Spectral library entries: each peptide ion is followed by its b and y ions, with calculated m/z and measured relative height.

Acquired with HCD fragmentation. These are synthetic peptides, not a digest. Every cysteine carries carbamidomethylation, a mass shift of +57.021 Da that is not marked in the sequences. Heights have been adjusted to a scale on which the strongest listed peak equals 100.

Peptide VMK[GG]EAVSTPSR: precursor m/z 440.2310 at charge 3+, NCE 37
175.119; 57 = y1 | 180.106; 16 = y3++ | 262.151; 14 = y2 | 359.204; 83 = y3 | 460.251; 20 = y4
473.254; 8 = b3 | 529.271; 9 = b9++ | 547.283; 100 = y5 | 646.352; 11 = y6 | 673.334; 10 = b5
717.389; 6 = y7 | 846.432; 4 = y8

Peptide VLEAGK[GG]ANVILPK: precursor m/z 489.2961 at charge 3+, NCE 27
147.113; 6 = y1 | 213.160; 52 = b2 | 244.166; 100 = y2 | 342.202; 7 = b3 | 356.703; 1 = b6++
357.250; 33 = y3 | 413.239; 2 = b4 | 449.243; 2 = b8++ | 470.261; 1 = b5 | 470.334; 23 = y4
498.814; 8 = y8++ | 527.324; 22 = y9++ | 562.843; 27 = y10++ | 569.402; 13 = y5 | 627.364; 37 = y11++
683.445; 20 = y6 | 683.906; 27 = y12++ | 712.399; 2 = b6 | 754.482; 38 = y7 | 783.436; 2 = b7
897.479; 9 = b8 | 1053.641; 7 = y9 | 1109.631; 1 = b10 | 1124.679; 6 = y10

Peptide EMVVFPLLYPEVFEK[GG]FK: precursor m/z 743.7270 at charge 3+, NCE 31
147.113; 3 = y1 | 261.090; 32 = b2 | 294.181; 5 = y2 | 360.159; 18 = b3 | 406.719; 2 = y5++
459.227; 7 = b4 | 536.319; 11 = y3 | 569.301; 65 = y8++ | 650.832; 18 = y9++ | 665.362; 11 = y4
703.348; 3 = b6 | 707.374; 2 = y10++ | 763.916; 1 = y11++ | 812.430; 64 = y5 | 816.432; 9 = b7
885.977; 33 = y13++ | 911.499; 17 = y6 | 929.516; 9 = b8 | 1040.541; 10 = y7 | 1092.580; 2 = b9
1137.594; 100 = y8 | 1300.657; 23 = y9 | 1413.741; 7 = y10 | 1526.825; 1 = y11 | 1623.878; 3 = y12

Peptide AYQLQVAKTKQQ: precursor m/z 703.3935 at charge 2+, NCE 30
147.076; 13 = y1 | 235.108; 10 = b2 | 275.135; 8 = y2 | 363.166; 32 = b3 | 403.230; 7 = y3
465.772; 2 = y8++ | 476.250; 10 = b4 | 504.278; 11 = y4 | 522.314; 4 = y9++ | 586.343; 9 = y10++
604.309; 5 = b5 | 630.359; 7 = b11++ | 632.373; 9 = y5 | 667.875; 3 = y11++ | 703.410; 100 = y6
774.414; 2 = b7 | 802.478; 17 = y7 | 902.509; 1 = b8 | 930.537; 11 = y8 | 1003.557; 3 = b9
1043.621; 12 = y9 | 1131.652; 5 = b10 | 1171.679; 2 = y10

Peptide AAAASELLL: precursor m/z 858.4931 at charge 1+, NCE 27
214.119; 4 = b3 | 245.186; 2 = y2 | 285.156; 7 = b4 | 358.270; 2 = y3 | 372.188; 4 = b5
487.313; 2 = y4 | 501.230; 32 = b6 | 574.345; 4 = y5 | 614.314; 100 = b7 | 645.382; 2 = y6
716.419; 2 = y7 | 727.398; 77 = b8

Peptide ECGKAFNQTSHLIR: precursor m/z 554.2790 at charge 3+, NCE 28
175.119; 18 = y1 | 269.677; 20 = y4++ | 288.203; 15 = y2 | 290.081; 18 = b2 | 313.193; 15 = y5++
347.102; 2 = b3 | 363.716; 13 = y6++ | 401.287; 23 = y3 | 404.176; 2 = b7++ | 427.746; 5 = y7++
468.206; 2 = b8++ | 475.197; 2 = b4 | 484.767; 17 = y8++ | 538.346; 39 = y4 | 546.234; 4 = b5
558.301; 22 = y9++ | 562.245; 3 = b10++ | 593.820; 53 = y10++ | 625.378; 70 = y5 | 630.775; 3 = b11++
657.867; 14 = y11++ | 686.378; 100 = y12++ | 693.302; 4 = b6 | 726.426; 46 = y6 | 743.859; 2 = b13++
766.394; 13 = y13++ | 807.345; 4 = b7 | 854.484; 11 = y7 | 935.404; 4 = b8 | 968.527; 6 = y8
1115.596; 4 = y9 | 1186.633; 2 = y10

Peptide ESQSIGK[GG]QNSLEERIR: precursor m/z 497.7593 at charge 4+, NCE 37
175.119; 23 = y1 | 217.082; 5 = b2 | 222.656; 4 = y3++ | 287.177; 20 = y4++ | 288.203; 6 = y2
351.698; 7 = y5++ | 408.240; 13 = y6++ | 444.304; 3 = y3 | 451.756; 33 = y7++ | 462.920; 7 = y10+++
481.927; 4 = y11+++ | 508.778; 64 = y8++ | 572.807; 100 = y9++ | 693.876; 28 = y10++ | 702.389; 6 = y5
722.387; 75 = y11++ | 778.929; 7 = y12++ | 822.445; 11 = y13++ | 886.474; 4 = y14++ | 902.505; 3 = y7
1016.548; 2 = y8

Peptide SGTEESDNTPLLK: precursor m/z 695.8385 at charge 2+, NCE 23
145.061; 6 = b2 | 147.113; 55 = y1 | 246.108; 40 = b3 | 260.197; 29 = y2 | 373.281; 7 = y3
375.151; 35 = b4 | 444.245; 1 = y8++ | 470.334; 100 = y4 | 504.194; 30 = b5 | 508.767; 3 = y9++
571.381; 18 = y5 | 573.288; 9 = y10++ | 591.226; 7 = b6 | 623.812; 31 = y11++ | 652.322; 6 = y12++
685.424; 21 = y6 | 706.253; 8 = b7 | 800.451; 28 = y7 | 820.296; 2 = b8 | 887.483; 88 = y8
921.343; 15 = b9 | 1016.526; 60 = y9 | 1131.480; 5 = b11 | 1145.568; 24 = y10 | 1244.564; 9 = b12
1246.616; 2 = y11

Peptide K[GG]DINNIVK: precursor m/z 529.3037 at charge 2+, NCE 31
147.113; 94 = y1 | 246.181; 69 = y2 | 350.175; 6 = b5++ | 358.172; 26 = b2 | 359.265; 9 = y3
471.256; 20 = b3 | 473.308; 20 = y4 | 585.299; 12 = b4 | 587.351; 45 = y5 | 699.342; 53 = b5
700.435; 90 = y6 | 812.426; 44 = b6 | 815.462; 100 = y7 | 911.495; 20 = b7

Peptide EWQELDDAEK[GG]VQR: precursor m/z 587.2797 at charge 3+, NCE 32
175.119; 50 = y1 | 303.178; 83 = y2 | 316.129; 6 = b2 | 322.696; 15 = y4++ | 387.217; 8 = y5++
402.246; 99 = y3 | 422.735; 25 = y6++ | 444.188; 4 = b3 | 480.249; 17 = y7++ | 537.762; 28 = y8++
573.230; 5 = b4 | 594.304; 29 = y9++ | 644.384; 100 = y4 | 658.826; 13 = y10++ | 686.314; 6 = b5
722.855; 4 = y11++ | 773.426; 80 = y5 | 844.464; 60 = y6 | 959.490; 50 = y7 | 1074.517; 73 = y8
1187.601; 26 = y9 | 1316.644; 4 = y10

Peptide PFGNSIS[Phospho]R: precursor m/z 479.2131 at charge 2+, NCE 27
175.119; 12 = y1 | 245.128; 100 = b2 | 302.150; 24 = b3 | 342.117; 3 = y2 | 416.193; 13 = b4
503.225; 4 = b5 | 542.233; 3 = y4 | 656.276; 2 = y5 | 713.298; 42 = y6 | 860.366; 27 = y7

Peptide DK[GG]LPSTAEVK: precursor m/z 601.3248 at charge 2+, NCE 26
147.113; 3 = y1 | 246.181; 4 = y2 | 358.172; 19 = b2 | 375.224; 1 = y3 | 446.261; 1 = y4
471.256; 43 = b3 | 543.811; 8 = y9++ | 547.309; 1 = y5 | 634.341; 3 = y6 | 731.393; 100 = y7
844.477; 41 = y8 | 956.468; 4 = b8 | 1055.537; 2 = b9